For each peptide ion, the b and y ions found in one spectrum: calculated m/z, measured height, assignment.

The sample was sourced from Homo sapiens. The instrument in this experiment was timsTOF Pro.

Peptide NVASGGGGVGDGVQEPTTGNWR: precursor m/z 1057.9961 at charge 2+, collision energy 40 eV
486.2307 : 84 b6 / 543.2521 : 46 b7
600.2736 : 51 b8 / 699.3420 : 86 b9
831.4108 : 37 y7 / 960.4534 : 52 y8
1027.4803 : 100 b13 / 1088.5120 : 41 y9
1244.6018 : 72 y11 / 1284.5815 : 70 b15
1359.6288 : 69 y12

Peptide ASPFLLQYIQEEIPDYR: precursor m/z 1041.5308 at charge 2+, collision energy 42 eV
338.1823 : 49 y2 / 403.1976 : 36 b4
516.2817 : 53 b5 / 550.2620 : 100 y4
629.3657 : 46 b6 / 663.3461 : 74 y5
757.4243 : 48 b7 / 792.3887 : 29 y6
920.4876 : 49 b8 / 921.4312 : 52 y7
1033.5717 : 29 b9 / 1049.4899 : 28 y8
1162.5739 : 38 y9 / 1290.6729 : 19 b11
1325.6372 : 31 y10 / 1419.7155 : 20 b12
1453.6958 : 18 y11 / 1532.7996 : 34 b13

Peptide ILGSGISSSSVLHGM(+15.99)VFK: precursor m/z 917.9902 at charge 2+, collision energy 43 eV
294.1812 : 25 y2 / 371.2289 : 37 b4
393.2496 : 37 y3 / 428.2504 : 34 b5
540.2850 : 31 y4 / 541.3344 : 35 b6
597.3065 : 100 y5 / 628.3665 : 56 b7
715.3985 : 30 b8 / 734.3654 : 43 y6
847.4495 : 39 y7 / 988.5309 : 29 b11
1033.5499 : 50 y9 / 1120.5819 : 31 y10
1207.6140 : 22 y11 / 1294.6460 : 11 y12
1295.6954 : 19 b14 / 1407.7301 : 25 y13

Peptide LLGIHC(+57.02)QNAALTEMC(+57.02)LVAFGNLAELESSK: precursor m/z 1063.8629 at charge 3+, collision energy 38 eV
321.1768 : 78 y3 / 450.2195 : 83 y4
504.2582 : 71 b9 2+ / 539.7767 : 44 b10 2+
563.3035 : 50 y5 / 596.3188 : 100 b11 2+
646.8427 : 58 b12 2+ / 682.8564 : 73 y13 2+
692.3461 : 47 y6 / 711.3639 : 70 b13 2+
763.3832 : 48 y7 / 776.8842 : 63 b14 2+
856.8995 : 64 b15 2+ / 913.4415 : 59 b16 2+
962.9757 : 65 b17 2+ / 990.5102 : 55 y9
998.4943 : 72 b18 2+ / 999.9792 : 85 y18 2+
1047.5317 : 42 y10 / 1072.0284 : 78 b19 2+
1078.5463 : 55 b10 / 1157.5607 : 46 b21 2+
1194.6001 : 39 y11 / 1249.6212 : 15 b23 2+
1265.6372 : 56 y12 / 1364.7056 : 8 y13

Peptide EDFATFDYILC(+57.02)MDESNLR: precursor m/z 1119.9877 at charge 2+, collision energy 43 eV
245.0768 : 35 b2 / 288.2030 : 21 y2
392.1452 : 28 b3 / 463.1823 : 15 b4
489.2780 : 43 y4 / 564.2300 : 39 b5
618.3206 : 100 y5 / 711.2985 : 26 b6
733.3475 : 23 y6 / 826.3254 : 15 b7
864.3880 : 27 y7 / 989.3887 : 22 b8
1024.4187 : 11 y8 / 1102.4728 : 16 b9
1137.5027 : 36 y9 / 1215.5569 : 24 b10
1250.5868 : 22 y10 / 1413.6501 : 31 y11
1528.6770 : 14 y12

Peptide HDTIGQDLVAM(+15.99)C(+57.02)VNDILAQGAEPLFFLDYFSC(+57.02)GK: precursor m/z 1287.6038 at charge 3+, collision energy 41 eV
467.2249 : 84 b4 / 761.3287 : 72 y6
956.4506 : 63 b17 2+ / 1055.9984 : 82 b19 2+
1084.5092 : 100 b20 2+ / 1136.5081 : 70 y9
1289.6174 : 82 b24 2+

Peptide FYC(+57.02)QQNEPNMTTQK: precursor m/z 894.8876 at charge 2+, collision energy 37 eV
599.2283 : 100 b4 / 727.2868 : 72 b5
819.4029 : 71 y7 / 841.3298 : 50 b6
970.3723 : 98 b7 / 1190.5470 : 61 y10

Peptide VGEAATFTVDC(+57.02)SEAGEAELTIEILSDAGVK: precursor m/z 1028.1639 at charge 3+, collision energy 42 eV
428.2140 : 100 b5 / 489.2668 : 90 y5
529.2617 : 71 b6 / 576.2988 : 60 y6
629.8663 : 76 y12 2+ / 676.3301 : 79 b7
689.3828 : 84 y7 / 777.3777 : 62 b8
802.4669 : 24 y8 / 931.5095 : 44 y9
1044.5935 : 69 y10 / 1367.5784 : 9 b13

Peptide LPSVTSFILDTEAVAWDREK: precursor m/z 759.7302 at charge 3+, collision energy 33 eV
276.1554 : 49 y2 / 432.2565 : 48 y3
487.7563 : 97 y8 2+ / 498.2922 : 58 b5
547.2834 : 51 y4 / 732.3926 : 44 b7
733.3628 : 47 y5 / 804.3999 : 100 y6
890.4492 : 88 y15 2+ / 940.9731 : 30 y16 2+
958.5608 : 40 b9 / 974.5054 : 30 y8
1034.0233 : 44 y18 2+ / 1082.5497 : 59 y19 2+
1103.5480 : 32 y9 / 1174.6354 : 16 b11
1303.6780 : 36 b12 / 1319.6227 : 22 y11

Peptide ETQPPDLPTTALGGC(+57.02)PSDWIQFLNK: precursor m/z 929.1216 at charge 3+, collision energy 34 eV
261.1557 : 54 y2 / 359.1561 : 22 b3
374.2398 : 100 y3 / 521.3082 : 45 y4
624.3246 : 34 y10 2+ / 649.3668 : 68 y5
668.2886 : 25 b6 / 704.3399 : 83 y11 2+
732.8506 : 68 y12 2+ / 761.3614 : 62 y13 2+
781.3727 : 84 b7 / 817.9034 : 48 y14 2+
853.4219 : 41 y15 2+ / 878.4254 : 21 b8
948.5302 : 63 y7 / 1002.9960 : 38 y18 2+
1059.5381 : 58 y19 2+ / 1150.5891 : 21 y9
1151.5579 : 27 b11 / 1214.1042 : 30 y22 2+
1247.6418 : 46 y10 / 1378.6849 : 22 b14

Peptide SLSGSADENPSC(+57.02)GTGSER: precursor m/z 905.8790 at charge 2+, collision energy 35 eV
448.2150 : 58 y4 / 606.2842 : 49 y6
618.2729 : 39 b7 / 747.3156 : 26 b8
766.3148 : 37 y7 / 853.3469 : 57 y8
861.3585 : 86 b9 / 950.3996 : 51 y9
1064.4425 : 40 y10 / 1193.4851 : 100 y11

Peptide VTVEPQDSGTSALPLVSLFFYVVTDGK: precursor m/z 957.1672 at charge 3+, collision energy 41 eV
300.1918 : 68 b3 / 319.1612 : 32 y3
420.2089 : 41 y4 / 429.2344 : 59 b4
519.2773 : 47 y5 / 526.2872 : 33 b5
618.3457 : 67 y6 / 654.3457 : 28 b6
769.3727 : 29 b7 / 781.4091 : 89 y7
792.9373 : 63 y14 2+ / 849.4792 : 14 y15 2+
856.4047 : 33 b8 / 913.4261 : 19 b9
928.4775 : 100 y8 / 928.5139 : 54 y17 2+
1014.4738 : 33 b10 / 1075.5459 : 34 y9
1172.5430 : 52 b12 / 1188.6299 : 53 y10
1221.1335 : 33 y23 2+ / 1275.6620 : 36 y11
1285.6271 : 27 b13 / 1285.6549 : 13 y24 2+
1374.7303 : 28 y12

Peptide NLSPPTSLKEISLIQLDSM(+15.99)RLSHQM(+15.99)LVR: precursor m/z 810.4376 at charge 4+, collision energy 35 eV
412.2191 : 87 b4 / 500.2738 : 24 y8 2+
578.3244 : 90 y9 2+ / 697.3515 : 94 b7
809.4136 : 78 y13 2+ / 810.4356 : 100 b8